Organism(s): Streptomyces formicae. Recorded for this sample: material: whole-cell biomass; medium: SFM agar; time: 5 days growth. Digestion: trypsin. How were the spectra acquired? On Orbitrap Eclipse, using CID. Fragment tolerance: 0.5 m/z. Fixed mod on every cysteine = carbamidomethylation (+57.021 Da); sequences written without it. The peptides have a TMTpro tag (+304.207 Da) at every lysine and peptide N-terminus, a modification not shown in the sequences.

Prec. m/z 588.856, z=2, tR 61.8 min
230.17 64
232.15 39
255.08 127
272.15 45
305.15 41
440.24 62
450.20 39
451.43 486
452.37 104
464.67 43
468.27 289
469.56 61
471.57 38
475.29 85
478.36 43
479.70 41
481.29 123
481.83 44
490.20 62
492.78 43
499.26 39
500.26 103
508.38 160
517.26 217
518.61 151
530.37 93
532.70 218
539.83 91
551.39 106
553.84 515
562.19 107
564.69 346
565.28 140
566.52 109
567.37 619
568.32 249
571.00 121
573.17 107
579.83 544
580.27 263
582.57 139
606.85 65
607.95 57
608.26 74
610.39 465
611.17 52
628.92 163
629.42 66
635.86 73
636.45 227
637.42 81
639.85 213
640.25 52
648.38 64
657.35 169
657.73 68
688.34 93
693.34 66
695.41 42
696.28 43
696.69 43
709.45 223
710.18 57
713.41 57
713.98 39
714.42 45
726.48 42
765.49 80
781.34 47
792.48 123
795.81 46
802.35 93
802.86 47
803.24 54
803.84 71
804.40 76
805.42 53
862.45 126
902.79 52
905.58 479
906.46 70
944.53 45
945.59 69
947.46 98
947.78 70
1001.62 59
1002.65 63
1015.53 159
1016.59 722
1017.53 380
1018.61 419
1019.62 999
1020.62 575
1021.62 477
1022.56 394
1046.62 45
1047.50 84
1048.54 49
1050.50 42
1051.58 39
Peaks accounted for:
- y2+, 272.15
- y6+, 610.39
- y7+, 709.45
- b1+, 468.27
- b2+, 567.37
- b5+, 792.48
- b6+, 905.58
- b7+, 1002.65
- a1+, 440.24
- a3+, 636.45
- precursor-H2O++, 579.83
- b2+ isotope, 568.32
- b6+ isotope, 906.46
Best match: YVPGALPR - 0.95
Bond coverage: 5 of 7 | Protein: Phosphodiesterase (KY5_5979, A0A291QHK1)